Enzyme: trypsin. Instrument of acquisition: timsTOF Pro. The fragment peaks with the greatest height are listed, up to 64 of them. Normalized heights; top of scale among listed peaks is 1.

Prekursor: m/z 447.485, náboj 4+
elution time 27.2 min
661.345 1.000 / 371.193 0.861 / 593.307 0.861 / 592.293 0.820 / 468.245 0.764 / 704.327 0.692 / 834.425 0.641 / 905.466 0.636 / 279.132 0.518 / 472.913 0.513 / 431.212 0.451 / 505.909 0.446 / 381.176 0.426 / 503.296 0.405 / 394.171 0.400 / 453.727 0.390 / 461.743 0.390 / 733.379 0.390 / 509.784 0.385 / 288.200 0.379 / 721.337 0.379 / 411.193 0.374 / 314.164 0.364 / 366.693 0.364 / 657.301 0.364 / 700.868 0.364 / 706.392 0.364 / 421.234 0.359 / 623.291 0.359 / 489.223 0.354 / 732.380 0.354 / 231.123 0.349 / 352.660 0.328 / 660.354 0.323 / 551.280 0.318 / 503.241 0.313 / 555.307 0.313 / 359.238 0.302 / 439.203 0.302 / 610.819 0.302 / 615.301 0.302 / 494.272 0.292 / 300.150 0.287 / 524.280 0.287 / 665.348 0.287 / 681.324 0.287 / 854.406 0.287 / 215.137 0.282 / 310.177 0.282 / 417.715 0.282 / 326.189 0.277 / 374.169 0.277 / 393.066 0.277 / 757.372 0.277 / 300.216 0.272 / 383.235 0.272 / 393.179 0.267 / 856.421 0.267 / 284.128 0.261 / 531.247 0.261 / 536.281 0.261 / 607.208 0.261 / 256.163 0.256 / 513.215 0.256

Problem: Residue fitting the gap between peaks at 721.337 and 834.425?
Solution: Here the gap is 113.088, a match for leucine or isoleucine (L/I) with its residue mass of 113.084.

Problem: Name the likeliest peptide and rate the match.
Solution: LAADPTAELALEGNKHH
Estimated probability: 99%

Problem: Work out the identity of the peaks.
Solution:
256.163 b3+
352.660 y6-NH3++
371.193 b4+
417.715 y7++
421.234 y3+
468.245 b5+
472.913 y13+++
509.784 y9++
551.280 b6-H2O+
592.293 y5+
721.337 y6+
757.372 y14-H2O++
834.425 y7+
905.466 y8+

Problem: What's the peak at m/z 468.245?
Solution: Identity of m/z 468.245: b5+ - the first 5 residues (LAADP), charge 1+.

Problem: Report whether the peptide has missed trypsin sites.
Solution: Missed after K15; count 1.

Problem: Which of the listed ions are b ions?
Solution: b3, b4 and b5.